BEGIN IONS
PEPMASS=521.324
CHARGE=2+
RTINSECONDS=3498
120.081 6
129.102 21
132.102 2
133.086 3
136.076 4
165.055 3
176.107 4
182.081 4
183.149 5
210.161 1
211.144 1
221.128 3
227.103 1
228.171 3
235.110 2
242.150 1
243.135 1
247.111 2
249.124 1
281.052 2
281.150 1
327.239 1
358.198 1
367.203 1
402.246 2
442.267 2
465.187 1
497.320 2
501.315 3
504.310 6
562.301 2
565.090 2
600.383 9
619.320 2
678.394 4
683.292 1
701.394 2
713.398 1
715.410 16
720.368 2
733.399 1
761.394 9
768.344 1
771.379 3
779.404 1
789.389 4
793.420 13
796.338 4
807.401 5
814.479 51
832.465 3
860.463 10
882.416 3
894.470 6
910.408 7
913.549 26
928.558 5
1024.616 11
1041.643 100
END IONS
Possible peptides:
1. KVVDVVRNL (near certain)
Modifications: none
Elemental formula: C46H84N14O13
Theoretical neutral mass: 1040.6342 Da
Share of listed intensity explained: 56%
Bond coverage: 7 of 8
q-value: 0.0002
Organism: Homo sapiens
Peak labels: 1041.643 is prec; 814.479 is y7; 913.549 is y8; 715.410 is y6; 600.383 is y5; 228.171 is b2; 501.315 is y4; 442.267 is b4; 132.102 is y1; 402.246 is y3; 327.239 is b3; 211.144 is b2-NH3; 210.161 is b2-H2O
Looks chimeric with: FTDVRAAVY (2+, m/z 521.27): 182.081 is y1; 249.124 is b2; 281.150 is y2; 619.320 is b5; 678.394 is y6; 761.394 is b7; 793.420 is y7; 860.463 is b8; 894.470 is y8

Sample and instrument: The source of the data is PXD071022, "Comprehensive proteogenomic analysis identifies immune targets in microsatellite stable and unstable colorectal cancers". Species of origin: Homo sapiens. Recorded for this sample: material: primary tumor tissue (large intestine); clinical group: colorectal adenocarcinoma; extract: HLA class I peptides (W6/32 immunoprecipitation). Protease digestion: not performed. MS used: Orbitrap Ascend.